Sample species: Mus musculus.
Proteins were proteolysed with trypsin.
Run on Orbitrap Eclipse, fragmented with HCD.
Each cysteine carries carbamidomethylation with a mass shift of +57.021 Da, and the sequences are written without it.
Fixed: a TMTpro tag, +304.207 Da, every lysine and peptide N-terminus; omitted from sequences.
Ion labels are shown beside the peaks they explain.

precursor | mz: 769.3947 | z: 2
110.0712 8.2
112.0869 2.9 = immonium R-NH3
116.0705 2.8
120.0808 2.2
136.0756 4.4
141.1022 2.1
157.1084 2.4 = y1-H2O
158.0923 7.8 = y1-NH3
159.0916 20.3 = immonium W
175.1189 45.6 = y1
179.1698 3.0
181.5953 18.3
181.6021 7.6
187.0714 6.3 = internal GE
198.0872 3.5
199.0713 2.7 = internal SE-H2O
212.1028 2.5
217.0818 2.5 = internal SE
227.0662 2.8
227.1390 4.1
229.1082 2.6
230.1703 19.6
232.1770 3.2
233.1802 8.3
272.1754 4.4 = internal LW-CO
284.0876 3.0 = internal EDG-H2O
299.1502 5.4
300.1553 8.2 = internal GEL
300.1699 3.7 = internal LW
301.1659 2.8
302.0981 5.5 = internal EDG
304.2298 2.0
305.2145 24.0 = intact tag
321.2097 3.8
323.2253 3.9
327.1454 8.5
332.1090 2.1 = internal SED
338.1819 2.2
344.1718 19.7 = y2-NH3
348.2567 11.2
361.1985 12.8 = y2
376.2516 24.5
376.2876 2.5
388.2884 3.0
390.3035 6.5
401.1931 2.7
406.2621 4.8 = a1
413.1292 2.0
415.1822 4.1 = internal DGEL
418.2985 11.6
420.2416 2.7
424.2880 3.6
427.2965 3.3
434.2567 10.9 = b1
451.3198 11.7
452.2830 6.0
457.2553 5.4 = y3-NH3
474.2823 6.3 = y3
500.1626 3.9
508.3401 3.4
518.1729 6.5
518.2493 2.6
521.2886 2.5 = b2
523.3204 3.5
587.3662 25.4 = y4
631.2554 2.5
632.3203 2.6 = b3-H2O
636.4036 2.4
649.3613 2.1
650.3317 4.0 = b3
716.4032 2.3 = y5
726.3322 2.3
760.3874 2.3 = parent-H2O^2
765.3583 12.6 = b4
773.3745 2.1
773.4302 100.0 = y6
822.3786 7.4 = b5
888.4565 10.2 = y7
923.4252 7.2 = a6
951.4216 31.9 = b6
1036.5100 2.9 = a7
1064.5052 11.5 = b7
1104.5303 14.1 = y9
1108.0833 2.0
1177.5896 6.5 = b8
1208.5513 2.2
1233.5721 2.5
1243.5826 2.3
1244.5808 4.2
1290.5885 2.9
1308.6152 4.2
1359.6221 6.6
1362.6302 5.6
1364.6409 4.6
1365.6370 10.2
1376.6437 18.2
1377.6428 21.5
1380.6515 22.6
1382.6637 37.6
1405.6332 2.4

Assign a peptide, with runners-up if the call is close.
ESEDGELLWR - near certain

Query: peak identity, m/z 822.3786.
At m/z 822.3786: b5, corresponding to the first 5 residues (ESEDG), charge 1+.

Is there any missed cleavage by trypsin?
No missed sites.

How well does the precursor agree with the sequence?
m/z (calc) = 769.3945; error = +0.2 ppm.